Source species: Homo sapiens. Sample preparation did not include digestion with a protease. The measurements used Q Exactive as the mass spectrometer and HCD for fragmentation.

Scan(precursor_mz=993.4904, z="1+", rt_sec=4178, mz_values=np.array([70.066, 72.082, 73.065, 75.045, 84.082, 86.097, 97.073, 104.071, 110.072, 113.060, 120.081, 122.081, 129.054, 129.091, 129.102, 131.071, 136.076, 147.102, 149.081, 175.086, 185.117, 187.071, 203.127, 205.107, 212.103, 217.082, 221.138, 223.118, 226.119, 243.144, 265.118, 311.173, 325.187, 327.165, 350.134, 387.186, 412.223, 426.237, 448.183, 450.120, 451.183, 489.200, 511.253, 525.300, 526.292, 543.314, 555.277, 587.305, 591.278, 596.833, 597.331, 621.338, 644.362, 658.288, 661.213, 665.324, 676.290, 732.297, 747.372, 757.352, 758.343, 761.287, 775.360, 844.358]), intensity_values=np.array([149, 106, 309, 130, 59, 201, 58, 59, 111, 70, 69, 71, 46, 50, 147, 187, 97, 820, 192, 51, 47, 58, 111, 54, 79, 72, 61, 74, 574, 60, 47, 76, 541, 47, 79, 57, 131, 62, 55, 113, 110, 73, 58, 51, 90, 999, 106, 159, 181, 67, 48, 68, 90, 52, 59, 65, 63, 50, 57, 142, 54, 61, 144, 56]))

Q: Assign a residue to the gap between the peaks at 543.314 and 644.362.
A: Subtraction gives 101.048, which matches the residue mass of threonine (T) (101.048).

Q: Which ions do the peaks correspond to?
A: y5 543.314, y6 +T 644.362, b2 +GE 187.071, b3 +Y 350.134, b4 +T 451.183, b6 +PQ 676.290, b7 +V 775.360, y5-H2O 525.300, y5-NH3 526.292, b6-H2O 658.288, b7-H2O 757.352, b7-NH3 758.343, a7 747.372, PQV internal 325.187, TPQ internal 327.165, TPQV internal 426.237, imm P 70.066, imm V 72.082, imm L/I 86.097, imm Y 136.076

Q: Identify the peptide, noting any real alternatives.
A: GEYTPQVSL
Conf.: 99%

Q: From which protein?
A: Putative CENPB DNA-binding domain-containing protein 1 (CENPBD1P, B2RD01), residues 178 to 186.

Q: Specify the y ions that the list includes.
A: y5 and y6.

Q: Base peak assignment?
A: For m/z 543.314, the assignment is y5: the last 5 residues (PQVSL), charge 1+.

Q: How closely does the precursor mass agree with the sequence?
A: Against the calculated m/z of 993.4888, the error is +1.7 ppm.